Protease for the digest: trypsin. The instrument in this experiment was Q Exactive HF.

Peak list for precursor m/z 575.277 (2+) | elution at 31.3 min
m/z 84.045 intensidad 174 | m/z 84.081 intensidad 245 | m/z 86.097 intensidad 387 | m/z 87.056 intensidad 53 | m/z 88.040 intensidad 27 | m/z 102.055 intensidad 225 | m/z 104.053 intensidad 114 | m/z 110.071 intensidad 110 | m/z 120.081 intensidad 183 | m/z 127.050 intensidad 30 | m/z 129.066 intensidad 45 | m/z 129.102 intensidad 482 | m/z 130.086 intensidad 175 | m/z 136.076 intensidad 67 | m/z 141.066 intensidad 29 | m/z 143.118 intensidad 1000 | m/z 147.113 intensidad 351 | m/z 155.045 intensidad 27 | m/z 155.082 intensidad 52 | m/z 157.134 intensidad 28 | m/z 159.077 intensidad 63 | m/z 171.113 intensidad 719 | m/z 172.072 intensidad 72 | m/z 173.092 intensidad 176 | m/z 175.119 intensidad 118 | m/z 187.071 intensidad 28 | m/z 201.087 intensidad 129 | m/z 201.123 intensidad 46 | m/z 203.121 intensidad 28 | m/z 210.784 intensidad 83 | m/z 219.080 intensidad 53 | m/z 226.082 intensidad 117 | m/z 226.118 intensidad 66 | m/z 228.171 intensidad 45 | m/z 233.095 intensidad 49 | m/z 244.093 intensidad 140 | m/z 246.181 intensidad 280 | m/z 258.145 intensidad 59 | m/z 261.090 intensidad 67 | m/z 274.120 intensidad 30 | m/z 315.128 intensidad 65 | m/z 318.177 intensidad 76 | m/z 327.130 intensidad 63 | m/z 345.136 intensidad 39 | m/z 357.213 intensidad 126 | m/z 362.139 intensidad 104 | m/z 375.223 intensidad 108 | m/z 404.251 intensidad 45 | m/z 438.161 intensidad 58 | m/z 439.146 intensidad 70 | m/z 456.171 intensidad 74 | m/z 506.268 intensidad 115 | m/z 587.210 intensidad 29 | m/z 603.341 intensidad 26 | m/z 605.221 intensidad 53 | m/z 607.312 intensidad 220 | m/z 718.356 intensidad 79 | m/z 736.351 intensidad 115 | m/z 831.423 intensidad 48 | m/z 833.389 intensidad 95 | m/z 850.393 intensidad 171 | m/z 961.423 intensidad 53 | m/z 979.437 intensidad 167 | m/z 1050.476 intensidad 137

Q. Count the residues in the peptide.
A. It has 10 residues.

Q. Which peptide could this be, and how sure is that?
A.
- VAENETMEVK: 99%

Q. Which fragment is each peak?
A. 84.045 [E-H2O immonium], 84.081 [K-NH3 immonium], 87.056 [N immonium], 102.055 [E immonium], 104.053 [M immonium], 129.102 [y1-H2O], 130.086 [y1-NH3], 143.118 [a2], 147.113 [y1], 171.113 [b2], 173.092 [int. AE-CO], 201.087 [int. AE], 226.082 [int. EN-H2O], 228.171 [y2-H2O], 233.095 [int. TM], 244.093 [int. EN], 246.181 [y2], 261.090 [int. ME], 315.128 [int. AEN], 357.213 [y3-H2O], 362.139 [int. ETM], 375.223 [y3], 506.268 [y4], 607.312 [y5], 736.351 [y6], 850.393 [y7], 961.423 [y8-H2O], 979.437 [y8], 1050.476 [y9]

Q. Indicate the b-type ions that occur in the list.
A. b2.